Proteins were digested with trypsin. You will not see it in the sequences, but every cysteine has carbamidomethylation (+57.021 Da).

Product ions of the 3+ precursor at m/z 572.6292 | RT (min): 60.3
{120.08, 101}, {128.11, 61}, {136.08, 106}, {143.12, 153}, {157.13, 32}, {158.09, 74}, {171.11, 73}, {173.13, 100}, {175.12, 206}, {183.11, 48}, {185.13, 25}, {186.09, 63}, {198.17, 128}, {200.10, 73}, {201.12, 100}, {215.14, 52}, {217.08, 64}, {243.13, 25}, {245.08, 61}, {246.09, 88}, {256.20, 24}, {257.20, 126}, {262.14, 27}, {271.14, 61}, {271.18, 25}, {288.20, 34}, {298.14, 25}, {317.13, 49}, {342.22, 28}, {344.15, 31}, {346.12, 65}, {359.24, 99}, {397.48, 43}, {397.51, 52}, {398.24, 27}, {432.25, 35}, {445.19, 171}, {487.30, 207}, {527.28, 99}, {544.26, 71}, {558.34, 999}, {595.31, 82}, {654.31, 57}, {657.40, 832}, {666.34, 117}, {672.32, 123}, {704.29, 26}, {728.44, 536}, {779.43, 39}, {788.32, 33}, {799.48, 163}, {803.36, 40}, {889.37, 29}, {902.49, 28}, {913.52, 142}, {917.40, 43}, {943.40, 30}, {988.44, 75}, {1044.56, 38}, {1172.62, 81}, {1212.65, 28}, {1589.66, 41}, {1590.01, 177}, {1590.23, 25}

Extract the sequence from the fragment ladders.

A precursor at m/z 572.6292 with charge 3+ means a neutral mass of 1714.866 Da.

y series, C-terminal end first, starting from the mass of water plus a proton (19.018):
y1 175.12: +156.10 = R
y2 288.20: +113.08 = L/I
y3 359.24: +71.04 = A
y4 487.30: +128.06 = Q
y5 558.34: +71.04 = A
y6 657.40: +99.06 = V
y7 728.44: +71.04 = A
y8 799.48: +71.04 = A
y9 913.52: +114.04 = N
y10 1044.56: +131.04 = M
y ion 1172.62: +128.06 = a mass that would fit Q, or A + G
End of the y ladder to MH+: 543.25 = a gap, not read here

b series, read from the N-terminus, starting from a proton (1.007):
b2 201.12: +200.11 = a mass that would fit L/I + S, or T + V
b4 445.19: +244.07 = a mass that would fit D + E, or M(+15.99) + P
b5 544.26: +99.07 = V
b ion 672.32: +128.06 = a mass that would fit Q, or A + G
b ion 803.36: +131.04 = M
b ion 917.40: +114.04 = N
b ion 988.44: +71.04 = A

From these steps alone: [200.11][244.07]V[128.06]MNAAVAQALR. L is written for L/I.

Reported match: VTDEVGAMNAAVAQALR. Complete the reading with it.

200.11: VT, 200.116 by calculation
244.07: DE, 244.070 by calculation
128.06: GA, 128.059 by calculation
Calculated mass 1714.867 Da; observed 1714.866 Da.

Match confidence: confident
Fragment assignments:
558.34 y5
657.40 y6
728.44 y7
487.30 y4
175.12 y1
445.19 b4
799.48 y8
143.12 int AV-28
913.52 y9
672.32 b7
201.12 b2
173.13 a2
359.24 y3
246.09 int MN
1172.62 y12
988.44 b10
158.09 y1-17
200.10 int AQ
171.11 int AV
544.26 b5
346.12 int TDE
217.08 int TD
186.09 int NA
271.14 int AQA
245.08 int DE
654.31 b7-18
317.13 int AMN
183.11 b2-18
917.40 b9
803.36 b8
1044.56 y10
288.20 y2
157.13 int AL-28
344.15 int DEV
342.22 y3-17
298.14 b3-18
271.18 y2-17
185.13 int AL